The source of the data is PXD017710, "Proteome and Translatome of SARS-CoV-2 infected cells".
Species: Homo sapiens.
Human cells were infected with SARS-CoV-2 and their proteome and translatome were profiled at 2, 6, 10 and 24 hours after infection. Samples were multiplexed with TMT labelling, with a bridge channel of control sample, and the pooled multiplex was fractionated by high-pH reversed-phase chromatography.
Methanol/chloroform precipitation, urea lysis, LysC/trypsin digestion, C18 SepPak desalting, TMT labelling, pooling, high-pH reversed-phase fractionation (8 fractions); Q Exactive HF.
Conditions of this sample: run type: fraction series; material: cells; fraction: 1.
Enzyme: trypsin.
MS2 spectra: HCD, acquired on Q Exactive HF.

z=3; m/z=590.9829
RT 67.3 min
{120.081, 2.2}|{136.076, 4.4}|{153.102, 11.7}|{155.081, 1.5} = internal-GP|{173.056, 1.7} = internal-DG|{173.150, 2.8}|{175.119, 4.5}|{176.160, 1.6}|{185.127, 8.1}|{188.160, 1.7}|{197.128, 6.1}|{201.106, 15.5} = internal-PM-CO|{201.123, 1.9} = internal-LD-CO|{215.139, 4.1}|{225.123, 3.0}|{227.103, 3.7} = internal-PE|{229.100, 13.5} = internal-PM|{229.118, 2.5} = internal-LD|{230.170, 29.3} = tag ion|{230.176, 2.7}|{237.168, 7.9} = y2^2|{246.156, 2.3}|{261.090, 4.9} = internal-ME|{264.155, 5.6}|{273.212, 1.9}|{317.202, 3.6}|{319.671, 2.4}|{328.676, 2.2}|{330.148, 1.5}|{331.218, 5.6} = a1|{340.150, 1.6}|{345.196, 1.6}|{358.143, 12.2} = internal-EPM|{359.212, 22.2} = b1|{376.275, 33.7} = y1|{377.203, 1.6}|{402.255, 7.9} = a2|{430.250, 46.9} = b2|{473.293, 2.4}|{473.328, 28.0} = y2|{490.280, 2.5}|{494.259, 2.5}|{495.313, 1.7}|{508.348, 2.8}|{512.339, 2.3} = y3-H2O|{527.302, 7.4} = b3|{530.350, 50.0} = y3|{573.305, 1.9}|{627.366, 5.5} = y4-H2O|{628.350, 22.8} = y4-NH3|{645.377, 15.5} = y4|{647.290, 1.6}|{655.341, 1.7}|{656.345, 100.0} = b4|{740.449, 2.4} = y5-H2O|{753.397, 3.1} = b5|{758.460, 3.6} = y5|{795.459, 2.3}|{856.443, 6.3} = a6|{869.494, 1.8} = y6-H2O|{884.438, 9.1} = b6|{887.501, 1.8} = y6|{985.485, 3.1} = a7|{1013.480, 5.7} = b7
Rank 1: [TMT6plex]-EAPEPMELDGPK[TMT6plex], firm, 99%
PTMs: a TMT 6/10/11-plex tag on the N-terminus and a TMT 6/10/11-plex tag on K12
Elemental formula: C72[13C]8H129N15[15N]2O25S
Cleavages seen: 11 of 11
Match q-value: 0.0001
From protein: Signal transducer and activator of transcription 1-alpha/beta (STAT1, P42224)
Taxon: Homo sapiens
Order not shown by the fragments: none